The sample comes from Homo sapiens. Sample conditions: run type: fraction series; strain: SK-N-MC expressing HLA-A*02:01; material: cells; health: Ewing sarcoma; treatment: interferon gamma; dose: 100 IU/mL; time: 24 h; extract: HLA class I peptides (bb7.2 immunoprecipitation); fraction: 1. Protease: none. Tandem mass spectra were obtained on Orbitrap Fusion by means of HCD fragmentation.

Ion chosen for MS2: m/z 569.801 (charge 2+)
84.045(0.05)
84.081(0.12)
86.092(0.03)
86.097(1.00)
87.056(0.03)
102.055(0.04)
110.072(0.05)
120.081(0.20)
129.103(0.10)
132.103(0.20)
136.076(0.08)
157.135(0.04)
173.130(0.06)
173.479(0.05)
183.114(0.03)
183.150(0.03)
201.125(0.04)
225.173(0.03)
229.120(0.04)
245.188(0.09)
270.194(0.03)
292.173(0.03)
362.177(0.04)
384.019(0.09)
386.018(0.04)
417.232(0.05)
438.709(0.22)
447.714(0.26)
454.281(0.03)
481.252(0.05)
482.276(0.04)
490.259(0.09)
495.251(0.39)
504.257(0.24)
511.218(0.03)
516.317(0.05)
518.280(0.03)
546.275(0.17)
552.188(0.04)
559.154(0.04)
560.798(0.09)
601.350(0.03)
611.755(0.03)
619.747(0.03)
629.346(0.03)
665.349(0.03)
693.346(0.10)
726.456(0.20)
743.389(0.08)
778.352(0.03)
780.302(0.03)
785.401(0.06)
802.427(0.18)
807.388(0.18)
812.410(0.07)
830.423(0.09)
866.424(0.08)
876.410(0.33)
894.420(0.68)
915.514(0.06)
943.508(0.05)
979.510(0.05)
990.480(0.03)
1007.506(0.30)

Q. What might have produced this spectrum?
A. RLM(ox)EFNSLI
Conf.: very high
Alternatives: n/a

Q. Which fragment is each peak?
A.
ion	m/z
y1	132.10
y2	245.19
b2	270.19
b3	417.23
b4	546.28
b5	693.35
b6	807.39
b7	894.42
b7++	447.71
b8	1007.51
b8++	504.26
b4-CH4SO	482.28
b5-CH4SO	629.35
b6-CH4SO	743.39
b7-CH4SO	830.42
b7-H2O	876.41
b7-H2O++	438.71
b8-CH4SO	943.51
b8-NH3	990.48
b8-H2O++	495.25
a4	518.28
a5	665.35
a7	866.42
a8	979.51
parent-H2O++	560.80
int(SL-CO)	173.13
int(SL-H2O)	183.11
int(SL)	201.13
Imm-E-H2O	84.05
Imm-L/I	86.10
Imm-N	87.06
Imm-E	102.06
Imm-F	120.08

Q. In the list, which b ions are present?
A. b2, b3, b4, b5, b6, b7 and b8.

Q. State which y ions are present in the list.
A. y1 and y2.

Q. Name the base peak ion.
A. The signal at m/z 86.097 corresponds to Imm-L/I, namely the immonium ion of leucine or isoleucine.

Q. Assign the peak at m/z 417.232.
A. That's b3 at m/z 417.232, in other words the first 3 residues (RLM), charge 1+.